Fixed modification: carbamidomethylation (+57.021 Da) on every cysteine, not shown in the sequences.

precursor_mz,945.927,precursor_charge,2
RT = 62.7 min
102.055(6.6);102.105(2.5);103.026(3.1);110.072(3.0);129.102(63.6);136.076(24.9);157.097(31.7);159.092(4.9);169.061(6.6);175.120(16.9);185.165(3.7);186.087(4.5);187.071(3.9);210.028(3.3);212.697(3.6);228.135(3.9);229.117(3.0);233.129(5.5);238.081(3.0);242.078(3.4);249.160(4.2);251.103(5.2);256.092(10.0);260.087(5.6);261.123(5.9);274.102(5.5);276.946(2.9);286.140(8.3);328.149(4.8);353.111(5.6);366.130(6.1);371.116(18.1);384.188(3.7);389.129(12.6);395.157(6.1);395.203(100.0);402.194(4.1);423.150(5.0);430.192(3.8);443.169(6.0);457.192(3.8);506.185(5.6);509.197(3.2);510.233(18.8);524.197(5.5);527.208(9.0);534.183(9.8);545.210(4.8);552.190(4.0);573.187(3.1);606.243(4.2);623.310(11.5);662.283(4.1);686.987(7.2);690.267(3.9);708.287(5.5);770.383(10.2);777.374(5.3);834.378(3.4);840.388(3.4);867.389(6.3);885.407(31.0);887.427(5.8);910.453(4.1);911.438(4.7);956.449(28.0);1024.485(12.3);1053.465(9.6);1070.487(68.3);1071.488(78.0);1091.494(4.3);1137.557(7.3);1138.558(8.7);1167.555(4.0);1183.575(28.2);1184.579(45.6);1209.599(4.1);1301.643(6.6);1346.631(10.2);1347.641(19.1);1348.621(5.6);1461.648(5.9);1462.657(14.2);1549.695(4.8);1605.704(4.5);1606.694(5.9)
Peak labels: 175.120 (y1) | 395.203 (y3) | 510.233 (y4) | 623.310 (y5) | 770.383 (y6) | 885.407 (y7) | 956.449 (y8) | 1070.487 (y9) | 1183.575 (y10) | 1346.631 (y11) | 1461.648 (y12) | 1605.704 (y14) | 157.097 (b2) | 286.140 (b3) | 430.192 (b5) | 545.210 (b6) | 708.287 (b7) | 867.389 (y7-H2O) | 1053.465 (y9-NH3) | 527.208 (b6-H2O) | 690.267 (b7-H2O) | 129.102 (a2) | 169.061 (internal EG-H2O) | 186.087 (internal NA) | 187.071 (internal EG) | 228.135 (internal IN) | 229.117 (internal VE) | 242.078 (internal GSD-H2O) | 256.092 (internal EGS-H2O) | 260.087 (internal GSD) | 274.102 (internal EGS) | 366.130 (internal SDY) | 389.129 (internal EGSD) | 423.150 (internal GSDY) | 102.055 (E immonium) | 136.076 (Y immonium) | 1071.488 (y9 iso1) | 1606.694 (y14 iso1)
Hits: {"GVEGSDYINAS[+27.9949]FIDGYR": "45%", "GVEGSDYINAS[+27.9949]FLDGYR": "45%"}
These differ only by I and L, which have the same mass.
Neutral mass: 1889.839 Da

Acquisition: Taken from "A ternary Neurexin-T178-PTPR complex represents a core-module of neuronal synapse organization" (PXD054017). The study covers Mus musculus and Rattus norvegicus. The sample was digested using trypsin.